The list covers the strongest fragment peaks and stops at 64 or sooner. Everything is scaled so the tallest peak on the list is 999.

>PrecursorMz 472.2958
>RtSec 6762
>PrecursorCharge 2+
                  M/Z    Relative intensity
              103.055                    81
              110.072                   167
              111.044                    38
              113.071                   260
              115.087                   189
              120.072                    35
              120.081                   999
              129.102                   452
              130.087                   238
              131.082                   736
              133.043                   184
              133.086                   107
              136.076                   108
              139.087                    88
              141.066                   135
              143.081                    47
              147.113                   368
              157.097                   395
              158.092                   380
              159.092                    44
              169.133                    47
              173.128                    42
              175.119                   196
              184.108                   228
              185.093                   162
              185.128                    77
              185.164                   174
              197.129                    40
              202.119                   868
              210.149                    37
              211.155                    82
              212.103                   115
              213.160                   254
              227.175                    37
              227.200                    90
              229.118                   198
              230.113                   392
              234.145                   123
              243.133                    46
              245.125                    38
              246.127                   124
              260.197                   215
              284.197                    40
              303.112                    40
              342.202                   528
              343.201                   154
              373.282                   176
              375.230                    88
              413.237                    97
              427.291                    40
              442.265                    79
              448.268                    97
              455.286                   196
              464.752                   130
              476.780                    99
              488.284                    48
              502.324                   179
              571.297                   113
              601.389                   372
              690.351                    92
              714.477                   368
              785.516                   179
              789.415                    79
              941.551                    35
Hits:
1. [+57.0215]-ATILDIIK	60%
2. none of these	40%
Fragment assignments:
y1-H2O	129.102
y1-NH3	130.087
y1	147.113
a2	202.119
b2-H2O	212.103
b2	230.113
y2	260.197
int(ILD)	342.202
b3	343.201
y3	373.282
int(ILDI)	455.286
y5	601.389
y6	714.477

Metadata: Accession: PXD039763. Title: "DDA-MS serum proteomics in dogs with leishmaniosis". Sampled organism(s): Canis lupus familiaris. Sample details: material: serum; extract: SCX elution 100 mM NH4HCO3. Protein digestion was performed with trypsin. Data were collected on Q Exactive.